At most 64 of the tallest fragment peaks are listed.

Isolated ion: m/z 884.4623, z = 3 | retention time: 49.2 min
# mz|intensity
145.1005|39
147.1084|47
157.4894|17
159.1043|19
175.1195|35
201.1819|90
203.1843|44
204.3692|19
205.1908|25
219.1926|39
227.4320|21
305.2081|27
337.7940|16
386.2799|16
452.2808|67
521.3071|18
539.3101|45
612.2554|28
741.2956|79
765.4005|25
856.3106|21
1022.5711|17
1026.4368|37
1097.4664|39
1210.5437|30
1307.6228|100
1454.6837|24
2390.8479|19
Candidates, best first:
- [+304.2054]-FSPEK[+304.2054]FPLAGLDENYC[+57.0215]R - 99%
Mods: an iTRAQ 8-plex tag on the N-terminus, an iTRAQ 8-plex tag on K5 and carbamidomethylation on C16
Molecular formula: C106[13C]14H183N29[15N]2O34S
Mass error: -0.9 ppm
Intensity explained: 55%
Cleavages seen: 12 of 16
Protein match: Plasminogen (PLG, A0A452E7A0)
Neutral mass: 2650.365 Da
Fragment ions:
| m/z | ion |
|---|---|
| 175.1195 | y(1) |
| 452.2808 | b(1) |
| 521.3071 | b(2)-18 |
| 539.3101 | b(2) |
| 612.2554 | y(4) |
| 741.2956 | y(5) |
| 765.4005 | b(4) |
| 856.3106 | y(6) |
| 1026.4368 | y(8) |
| 1097.4664 | y(9) |
| 1210.5437 | y(10) |
| 1307.6228 | y(11) |
| 1454.6837 | y(12) |

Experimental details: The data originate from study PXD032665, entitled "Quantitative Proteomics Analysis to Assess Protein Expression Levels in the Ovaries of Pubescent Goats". The material is from Capra hircus. The sample: strain: Anhui white goat; material: ovary; itraq mix: prepubertal and pubertal ovaries. Protein cleavage by trypsin. Mass spectrometer used: Q Exactive HF.